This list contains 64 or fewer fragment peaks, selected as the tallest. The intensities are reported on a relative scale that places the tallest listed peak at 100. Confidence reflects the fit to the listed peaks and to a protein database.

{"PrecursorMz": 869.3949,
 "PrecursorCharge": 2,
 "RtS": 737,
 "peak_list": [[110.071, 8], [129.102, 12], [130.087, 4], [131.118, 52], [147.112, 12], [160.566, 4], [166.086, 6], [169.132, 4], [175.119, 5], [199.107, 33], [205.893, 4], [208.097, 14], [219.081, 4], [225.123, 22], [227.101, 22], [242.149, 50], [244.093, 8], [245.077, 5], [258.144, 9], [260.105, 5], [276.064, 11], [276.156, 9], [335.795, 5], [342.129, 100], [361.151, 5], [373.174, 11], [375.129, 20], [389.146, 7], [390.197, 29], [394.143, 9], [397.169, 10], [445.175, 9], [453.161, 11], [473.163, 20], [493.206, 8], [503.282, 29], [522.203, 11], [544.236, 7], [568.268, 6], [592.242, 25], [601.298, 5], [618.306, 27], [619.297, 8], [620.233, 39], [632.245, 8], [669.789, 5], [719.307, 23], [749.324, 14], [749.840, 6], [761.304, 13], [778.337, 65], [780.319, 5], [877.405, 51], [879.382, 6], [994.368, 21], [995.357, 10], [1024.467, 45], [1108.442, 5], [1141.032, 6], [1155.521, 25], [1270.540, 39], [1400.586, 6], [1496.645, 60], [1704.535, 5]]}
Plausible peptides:
1. IQPEDMFVC(cam)DINEK | 99%
Mods: carbamidomethylation on C9; Theoretical neutral mass: 1736.7750 Da; Explained intensity: 72%; Bond coverage: 11 of 13; Precursor neutral mass: 1736.775 Da
Annotated peaks:
y1-H2O	129.102
y1-NH3	130.087
y1	147.112
internal-PE-CO	199.107
b2-NH3	225.123
internal-PE	227.101
b2	242.149
internal-NE	244.093
internal-ED	245.077
y2-H2O	258.144
internal-VC(cam)	260.105
internal-C(cam)D	276.064
y2	276.156
internal-PED	342.129
y3-NH3	373.174
internal-VC(cam)D	375.129
internal-C(cam)DI	389.146
y3	390.197
internal-DMF	394.143
y4	503.282
internal-FVC(cam)D	522.203
y5	618.306
internal-PEDMF	620.233
internal-PEDMFV	719.307
y6-NH3	761.304
y6	778.337
y7	877.405
y8	1024.467
y9	1155.521
y10	1270.540
y12	1496.645

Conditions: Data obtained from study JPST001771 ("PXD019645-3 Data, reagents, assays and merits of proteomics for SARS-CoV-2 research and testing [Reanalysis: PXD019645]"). Cell lysates digested, peptides fractionated into many fractions (possibly stable isotope labelled), analysed by LC-MS/MS on an Orbitrap Fusion Lumos; reanalysed with MaxQuant. Sample conditions: material: cells. Protease: trypsin. Data acquired on Orbitrap Fusion Lumos.